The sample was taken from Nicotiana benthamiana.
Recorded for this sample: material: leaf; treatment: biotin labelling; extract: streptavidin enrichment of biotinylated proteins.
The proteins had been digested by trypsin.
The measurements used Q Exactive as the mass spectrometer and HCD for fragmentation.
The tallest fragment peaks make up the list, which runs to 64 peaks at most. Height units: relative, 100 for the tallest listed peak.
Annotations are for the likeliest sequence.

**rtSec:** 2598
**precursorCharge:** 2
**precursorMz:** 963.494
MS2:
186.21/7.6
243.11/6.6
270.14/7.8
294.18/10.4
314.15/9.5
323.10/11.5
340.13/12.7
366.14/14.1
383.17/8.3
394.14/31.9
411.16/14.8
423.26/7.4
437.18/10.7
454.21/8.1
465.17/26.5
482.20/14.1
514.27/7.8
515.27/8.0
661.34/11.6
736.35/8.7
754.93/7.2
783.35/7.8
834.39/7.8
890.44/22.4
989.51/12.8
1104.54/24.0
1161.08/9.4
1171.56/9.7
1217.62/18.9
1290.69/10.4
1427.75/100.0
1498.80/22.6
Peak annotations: 294.18 is y2 | 514.27 is y4 | 661.34 is y5 | 890.44 is y7 | 989.51 is y8 | 1104.54 is y9 | 1217.62 is y10 | 1427.75 is y12 | 1498.80 is y13 | 340.13 is b4-NH3 | 411.16 is b5-NH3 | 482.20 is b6-NH3 | 243.11 is int(NGA) | 314.15 is int(NGAA)
Putative IDs:
1) ANNGAAPLIDVTQFGYFK (confidence 0.98)
Mods: none; Molecular formula: C89H132N22O26; Theoretical neutral mass: 1924.9683 Da; Share of listed intensity explained: 59%; Bond coverage: 9 of 17; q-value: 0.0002; Precursor neutral mass: 1924.973 Da; Residues whose order the peaks leave open: A1-A5, P7-L8, T12-Q13, G15-Y16, F17-K18